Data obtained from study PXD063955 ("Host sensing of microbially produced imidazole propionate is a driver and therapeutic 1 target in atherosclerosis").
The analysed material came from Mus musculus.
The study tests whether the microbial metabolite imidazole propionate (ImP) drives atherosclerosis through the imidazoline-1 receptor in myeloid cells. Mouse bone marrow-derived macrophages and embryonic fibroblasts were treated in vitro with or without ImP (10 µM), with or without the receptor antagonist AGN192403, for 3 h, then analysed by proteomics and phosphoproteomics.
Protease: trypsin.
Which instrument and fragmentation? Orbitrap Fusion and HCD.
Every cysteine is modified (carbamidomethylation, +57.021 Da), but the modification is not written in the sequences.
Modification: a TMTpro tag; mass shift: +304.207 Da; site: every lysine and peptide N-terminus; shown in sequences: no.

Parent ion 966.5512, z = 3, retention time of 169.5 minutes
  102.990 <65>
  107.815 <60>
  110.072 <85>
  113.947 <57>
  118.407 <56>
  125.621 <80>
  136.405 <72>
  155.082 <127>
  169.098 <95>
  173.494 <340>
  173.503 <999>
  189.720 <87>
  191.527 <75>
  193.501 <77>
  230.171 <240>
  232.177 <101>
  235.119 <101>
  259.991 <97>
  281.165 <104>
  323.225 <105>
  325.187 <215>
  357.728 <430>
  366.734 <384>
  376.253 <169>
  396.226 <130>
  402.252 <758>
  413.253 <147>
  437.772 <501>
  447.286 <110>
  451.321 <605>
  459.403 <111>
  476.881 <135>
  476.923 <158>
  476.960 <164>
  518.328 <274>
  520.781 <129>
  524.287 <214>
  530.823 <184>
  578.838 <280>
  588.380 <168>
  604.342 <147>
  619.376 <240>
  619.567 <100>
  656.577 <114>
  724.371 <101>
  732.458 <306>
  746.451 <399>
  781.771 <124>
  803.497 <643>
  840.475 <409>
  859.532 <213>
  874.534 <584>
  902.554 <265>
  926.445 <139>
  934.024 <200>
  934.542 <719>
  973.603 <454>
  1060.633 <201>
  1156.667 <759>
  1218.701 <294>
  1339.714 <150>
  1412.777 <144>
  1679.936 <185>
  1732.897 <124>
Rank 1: AAATLAAVSGTPGLGAQPAELGTHK, high
Mods: only the fixed ones | Monoisotopic mass: 2896.6268 Da | Protein: Interferon regulatory factor 2-binding protein 2 (Irf2bp2, E9Q1P8) | Residues: 198-222 | Protein's organism: Mus musculus
Labelled peaks: imm. H 110.072; internal-PG 155.082; internal-PA 169.098; internal-PGLG 325.187; b1 376.253; internal-PGLGA 396.226; b2 447.286; y1 451.321; b3 518.328; internal-PGLGAQ 524.287; y8(2+) 578.838; y2 588.380; b4 619.376; b5 732.458; y4 746.451; b6 803.497; y14(2+) 840.475; y5 859.532; b7 874.534; b8 973.603; b9 1060.633; y8 1156.667; b11 1218.701; y11 1412.777; y14 1679.936